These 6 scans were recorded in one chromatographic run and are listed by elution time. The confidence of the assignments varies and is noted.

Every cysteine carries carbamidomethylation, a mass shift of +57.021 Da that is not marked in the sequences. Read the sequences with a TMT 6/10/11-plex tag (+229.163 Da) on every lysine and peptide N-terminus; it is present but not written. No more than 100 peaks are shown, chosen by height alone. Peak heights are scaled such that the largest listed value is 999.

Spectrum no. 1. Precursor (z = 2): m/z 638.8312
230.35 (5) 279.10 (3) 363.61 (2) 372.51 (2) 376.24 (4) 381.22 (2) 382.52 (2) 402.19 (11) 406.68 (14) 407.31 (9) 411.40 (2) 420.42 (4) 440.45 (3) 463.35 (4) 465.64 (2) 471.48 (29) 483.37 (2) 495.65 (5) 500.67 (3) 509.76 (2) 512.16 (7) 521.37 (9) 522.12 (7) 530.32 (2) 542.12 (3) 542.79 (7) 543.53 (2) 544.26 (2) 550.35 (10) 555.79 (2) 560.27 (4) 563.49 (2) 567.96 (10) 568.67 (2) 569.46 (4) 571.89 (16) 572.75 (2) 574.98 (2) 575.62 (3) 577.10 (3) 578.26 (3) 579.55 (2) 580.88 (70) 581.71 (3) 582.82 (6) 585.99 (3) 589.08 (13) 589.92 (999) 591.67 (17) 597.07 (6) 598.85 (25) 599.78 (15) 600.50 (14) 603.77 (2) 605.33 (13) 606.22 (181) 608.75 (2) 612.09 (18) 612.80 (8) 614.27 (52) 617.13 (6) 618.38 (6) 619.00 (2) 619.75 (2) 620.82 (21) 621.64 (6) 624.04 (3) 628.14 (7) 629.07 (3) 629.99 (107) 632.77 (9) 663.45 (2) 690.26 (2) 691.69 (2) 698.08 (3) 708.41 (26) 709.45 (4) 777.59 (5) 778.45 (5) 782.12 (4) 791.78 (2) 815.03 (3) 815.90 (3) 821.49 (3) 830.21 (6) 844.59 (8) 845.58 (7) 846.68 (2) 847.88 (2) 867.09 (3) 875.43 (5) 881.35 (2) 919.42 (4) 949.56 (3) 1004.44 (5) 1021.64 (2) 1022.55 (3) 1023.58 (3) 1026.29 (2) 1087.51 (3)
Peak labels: 708.41 (y5) | 471.48 (b3-H3PO4) | 589.92 (p-H3PO4++) | 629.99 (p-H2O++) | 709.45 (y5 iso1)
Best match: TAS(ph)ASSSK, probability 75%; T(ph)ASASSSK, probability 5%; TASAS(ph)SSK, probability 5%
The doubt is over which residue is modified.

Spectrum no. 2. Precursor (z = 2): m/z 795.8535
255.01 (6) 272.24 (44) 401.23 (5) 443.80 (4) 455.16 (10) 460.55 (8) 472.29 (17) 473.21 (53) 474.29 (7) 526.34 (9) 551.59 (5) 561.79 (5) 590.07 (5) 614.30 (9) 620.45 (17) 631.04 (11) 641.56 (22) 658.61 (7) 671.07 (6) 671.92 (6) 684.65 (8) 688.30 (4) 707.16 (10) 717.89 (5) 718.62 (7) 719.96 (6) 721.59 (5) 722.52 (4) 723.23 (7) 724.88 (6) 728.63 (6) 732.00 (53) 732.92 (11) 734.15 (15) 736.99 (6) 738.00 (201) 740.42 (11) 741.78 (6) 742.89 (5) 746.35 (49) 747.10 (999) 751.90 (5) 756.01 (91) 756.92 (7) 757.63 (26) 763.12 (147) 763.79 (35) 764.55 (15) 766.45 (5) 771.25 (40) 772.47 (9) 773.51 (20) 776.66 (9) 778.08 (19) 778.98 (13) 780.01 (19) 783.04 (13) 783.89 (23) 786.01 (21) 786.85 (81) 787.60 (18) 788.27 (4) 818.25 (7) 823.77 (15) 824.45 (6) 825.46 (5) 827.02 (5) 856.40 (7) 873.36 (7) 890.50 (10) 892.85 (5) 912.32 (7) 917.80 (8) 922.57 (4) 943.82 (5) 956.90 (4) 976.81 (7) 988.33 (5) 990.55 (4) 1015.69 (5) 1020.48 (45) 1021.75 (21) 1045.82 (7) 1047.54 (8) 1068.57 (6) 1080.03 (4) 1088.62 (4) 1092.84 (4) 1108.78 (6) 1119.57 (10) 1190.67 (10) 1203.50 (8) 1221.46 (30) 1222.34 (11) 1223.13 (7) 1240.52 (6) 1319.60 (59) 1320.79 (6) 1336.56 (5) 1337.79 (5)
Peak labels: 272.24 (y2 +PR) | 1020.48 (y9) | 1319.60 (b10) | 473.21 (b3-H3PO4) | 1221.46 (b10-H3PO4) | 747.10 (p-H3PO4++) | 786.85 (p-H2O++) | 474.29 (b3-H3PO4 iso1) | 1222.34 (b10-H3PO4 iso1) | 1320.79 (b10 iso1)
Best match: SSS(ph)FSQGEAEPR, probability 50%; S(ph)SSFSQGEAEPR, probability 25%; SS(ph)SFSQGEAEPR, probability 20%
The doubt is over which residue is modified.

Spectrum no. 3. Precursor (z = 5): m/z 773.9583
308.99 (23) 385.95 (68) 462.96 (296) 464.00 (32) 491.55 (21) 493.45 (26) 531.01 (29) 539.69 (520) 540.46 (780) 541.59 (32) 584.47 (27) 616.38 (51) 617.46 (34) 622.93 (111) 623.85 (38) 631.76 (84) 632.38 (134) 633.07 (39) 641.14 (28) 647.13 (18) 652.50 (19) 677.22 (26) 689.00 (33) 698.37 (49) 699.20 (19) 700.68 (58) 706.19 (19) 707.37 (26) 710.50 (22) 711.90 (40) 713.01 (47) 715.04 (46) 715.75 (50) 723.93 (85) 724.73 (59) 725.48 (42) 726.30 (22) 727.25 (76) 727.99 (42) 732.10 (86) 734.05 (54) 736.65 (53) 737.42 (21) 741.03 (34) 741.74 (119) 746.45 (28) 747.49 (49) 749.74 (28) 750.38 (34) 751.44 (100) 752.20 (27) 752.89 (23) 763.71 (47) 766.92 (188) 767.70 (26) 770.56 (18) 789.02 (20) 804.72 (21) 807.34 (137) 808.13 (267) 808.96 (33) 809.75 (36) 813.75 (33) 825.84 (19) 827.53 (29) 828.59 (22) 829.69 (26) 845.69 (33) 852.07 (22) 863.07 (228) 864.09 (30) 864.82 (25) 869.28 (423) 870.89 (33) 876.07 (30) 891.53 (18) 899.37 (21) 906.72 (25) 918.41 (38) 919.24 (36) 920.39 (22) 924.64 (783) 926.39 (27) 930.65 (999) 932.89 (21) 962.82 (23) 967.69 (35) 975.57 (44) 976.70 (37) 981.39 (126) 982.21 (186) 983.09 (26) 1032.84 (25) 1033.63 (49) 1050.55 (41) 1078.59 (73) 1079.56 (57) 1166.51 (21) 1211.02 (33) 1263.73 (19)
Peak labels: 616.38 (y6) | 462.96 (y10++) | 981.39 (y11 +G) | 1078.59 (y12 +P) | 539.69 (y12++) | 631.76 (y14++ +PS) | 982.21 (y21++) | 924.64 (y10 or y20++) | 1079.56 (y12 iso1)
Best match: RDSDMASHIQQPGGHGNPGPAPS(ph)PSPGPGPGPGASER, probability 65%; RDSDMASHIQQPGGHGNPGPAPSPS(ph)PGPGPGPGASER, probability 25%
The doubt is over which residue is modified.

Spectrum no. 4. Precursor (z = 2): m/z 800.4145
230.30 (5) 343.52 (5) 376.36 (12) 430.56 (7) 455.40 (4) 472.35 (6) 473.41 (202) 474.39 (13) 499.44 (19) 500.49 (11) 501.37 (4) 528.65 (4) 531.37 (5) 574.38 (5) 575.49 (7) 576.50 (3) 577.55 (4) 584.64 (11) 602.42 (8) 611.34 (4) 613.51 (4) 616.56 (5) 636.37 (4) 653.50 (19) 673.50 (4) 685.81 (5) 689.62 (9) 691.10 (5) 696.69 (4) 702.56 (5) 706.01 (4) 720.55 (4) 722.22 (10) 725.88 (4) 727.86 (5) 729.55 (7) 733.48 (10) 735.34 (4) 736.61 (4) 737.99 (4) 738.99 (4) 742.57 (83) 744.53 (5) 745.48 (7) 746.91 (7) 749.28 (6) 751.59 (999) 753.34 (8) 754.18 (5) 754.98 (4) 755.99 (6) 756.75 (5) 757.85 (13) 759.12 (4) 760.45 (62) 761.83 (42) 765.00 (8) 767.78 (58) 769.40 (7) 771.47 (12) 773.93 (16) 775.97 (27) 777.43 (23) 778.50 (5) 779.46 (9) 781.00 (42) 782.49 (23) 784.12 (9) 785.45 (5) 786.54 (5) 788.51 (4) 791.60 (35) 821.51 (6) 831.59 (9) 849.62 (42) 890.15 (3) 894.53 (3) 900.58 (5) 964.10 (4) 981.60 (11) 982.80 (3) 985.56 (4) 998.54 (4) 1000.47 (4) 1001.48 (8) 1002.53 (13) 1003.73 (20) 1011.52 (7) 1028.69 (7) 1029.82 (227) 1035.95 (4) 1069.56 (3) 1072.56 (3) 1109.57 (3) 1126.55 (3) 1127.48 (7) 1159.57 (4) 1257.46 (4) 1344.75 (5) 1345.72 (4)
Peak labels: 473.41 (y2 +PK) | 849.62 (b6) | 1029.82 (b8-H3PO4) | 791.60 (p-H2O++) | 474.39 (y2 iso1)
Best match: LSTASCPT(ph)PK, probability 85%

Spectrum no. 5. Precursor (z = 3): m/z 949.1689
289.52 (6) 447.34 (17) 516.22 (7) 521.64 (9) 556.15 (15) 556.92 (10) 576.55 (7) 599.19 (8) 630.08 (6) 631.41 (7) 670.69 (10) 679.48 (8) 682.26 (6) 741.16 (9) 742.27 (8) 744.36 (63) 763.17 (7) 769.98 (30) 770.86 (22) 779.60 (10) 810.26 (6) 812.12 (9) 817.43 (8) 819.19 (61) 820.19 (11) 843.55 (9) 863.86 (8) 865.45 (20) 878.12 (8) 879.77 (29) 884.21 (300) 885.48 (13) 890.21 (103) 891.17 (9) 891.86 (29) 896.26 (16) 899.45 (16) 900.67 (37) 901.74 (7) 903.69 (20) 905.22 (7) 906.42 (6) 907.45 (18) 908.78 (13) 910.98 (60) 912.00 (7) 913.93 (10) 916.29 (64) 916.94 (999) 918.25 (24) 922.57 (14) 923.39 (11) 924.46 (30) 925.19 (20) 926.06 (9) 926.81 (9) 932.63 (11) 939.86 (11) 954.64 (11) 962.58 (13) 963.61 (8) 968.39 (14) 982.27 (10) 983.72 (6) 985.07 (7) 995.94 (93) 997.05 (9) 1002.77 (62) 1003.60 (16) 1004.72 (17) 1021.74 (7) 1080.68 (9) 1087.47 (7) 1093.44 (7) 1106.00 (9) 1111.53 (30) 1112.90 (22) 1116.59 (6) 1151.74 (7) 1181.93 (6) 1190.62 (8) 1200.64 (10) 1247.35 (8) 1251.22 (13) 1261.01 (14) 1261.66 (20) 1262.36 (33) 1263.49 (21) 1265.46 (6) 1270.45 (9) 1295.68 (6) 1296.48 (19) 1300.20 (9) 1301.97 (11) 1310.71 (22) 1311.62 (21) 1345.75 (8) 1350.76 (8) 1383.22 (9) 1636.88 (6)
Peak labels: 744.36 (y5) | 819.19 (y11++) | 769.98 (y11-H3PO4++) | 1111.53 (b7-H3PO4) | 1002.77 (b13-H3PO4++) | 916.94 (p-H3PO4+++)
Best match: S(ph)PAEAKSPAEAKS(ph)PAEAK, probability 50%; SPAEAKS(ph)PAEAKS(ph)PAEAK, probability 40%
The doubt is over which residue is modified.

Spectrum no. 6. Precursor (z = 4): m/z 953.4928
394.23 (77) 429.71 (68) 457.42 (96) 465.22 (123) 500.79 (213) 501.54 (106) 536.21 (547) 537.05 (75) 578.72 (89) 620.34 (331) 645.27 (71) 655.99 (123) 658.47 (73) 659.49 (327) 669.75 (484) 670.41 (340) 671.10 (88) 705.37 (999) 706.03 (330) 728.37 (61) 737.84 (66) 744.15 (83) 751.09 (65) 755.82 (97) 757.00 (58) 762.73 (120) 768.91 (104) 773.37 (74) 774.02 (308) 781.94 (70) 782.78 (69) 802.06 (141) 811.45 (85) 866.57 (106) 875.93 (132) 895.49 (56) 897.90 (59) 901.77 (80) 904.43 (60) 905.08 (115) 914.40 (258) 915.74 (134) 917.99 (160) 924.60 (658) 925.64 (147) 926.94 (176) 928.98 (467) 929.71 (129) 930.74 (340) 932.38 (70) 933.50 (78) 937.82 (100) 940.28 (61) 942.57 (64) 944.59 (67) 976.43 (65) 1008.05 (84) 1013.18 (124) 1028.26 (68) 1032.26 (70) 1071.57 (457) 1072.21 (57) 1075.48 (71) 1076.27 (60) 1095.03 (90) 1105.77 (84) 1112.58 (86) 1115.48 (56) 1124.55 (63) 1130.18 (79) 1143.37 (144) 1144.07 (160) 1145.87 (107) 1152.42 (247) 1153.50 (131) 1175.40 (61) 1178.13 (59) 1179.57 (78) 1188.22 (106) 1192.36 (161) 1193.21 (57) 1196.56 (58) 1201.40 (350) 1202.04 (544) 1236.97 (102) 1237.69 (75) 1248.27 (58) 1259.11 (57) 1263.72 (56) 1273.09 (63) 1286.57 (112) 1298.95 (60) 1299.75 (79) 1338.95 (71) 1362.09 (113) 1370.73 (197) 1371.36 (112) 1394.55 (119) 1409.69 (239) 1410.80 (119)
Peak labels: 659.49 (y4) | 1196.56 (y9) | 1394.55 (y11 +PT) | 1124.55 (y19++) | 1202.04 (y21++ +PG) | 1236.97 (y22++ +A) | 1286.57 (y23++ +V) | 1370.73 (y25++ +PA) | 914.40 (y25+++) | 937.82 (y26+++ +A) | 658.47 (b2 +KA) | 394.23 (b3++ +E) | 465.22 (b5++ +AA) | 500.79 (b6++ +A) | 1071.57 (b7 +A) | 536.21 (b7++) | 620.34 (b9++ +PA) | 669.75 (b10++ +V) | 1409.69 (b11 +A) | 705.37 (b11++) | 930.74 (b16++) | 1008.05 (b18++ +PG) | 728.37 (y5-H3PO4) | 1179.57 (y9-NH3) | 1144.07 (y20-H2O++) | 1188.22 (y22-H3PO4++) | 1273.09 (y24-H3PO4++) | 774.02 (b21-H3PO4+++) | 1259.11 (b23-H3PO4++) | 905.08 (b24+++ or y26-H3PO4+++) | 928.98 (p-H3PO4++++) | 1410.80 (b11 iso1)
Best match: KAEAAAAPAVAPGPAQPGHVS(ph)PTPATTS(ph)PGEK, probability 50%; KAEAAAAPAVAPGPAQPGHVSPT(ph)PATTS(ph)PGEK, probability 30%; KAEAAAAPAVAPGPAQPGHVS(ph)PTPATT(ph)SPGEK, probability 5%
The doubt is over which residue is modified.

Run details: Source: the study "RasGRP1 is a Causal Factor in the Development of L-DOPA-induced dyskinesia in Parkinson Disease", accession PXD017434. Organism(s): Mus musculus. The study asks how striatal RasGRP1 contributes to L-DOPA-induced dyskinesia in a 6-hydroxydopamine lesioned mouse model of Parkinson disease. Striatum from wild type and RasGRP1 knockout mice treated with L-DOPA was analysed by TMT-labelled phosphoproteomics, with both genotypes multiplexed in each plex. Peptides were produced with trypsin as the protease. For these measurements the instrument was Orbitrap Fusion and fragmentation was done by CID. MS2 resolution: low (0.5 m/z tolerance).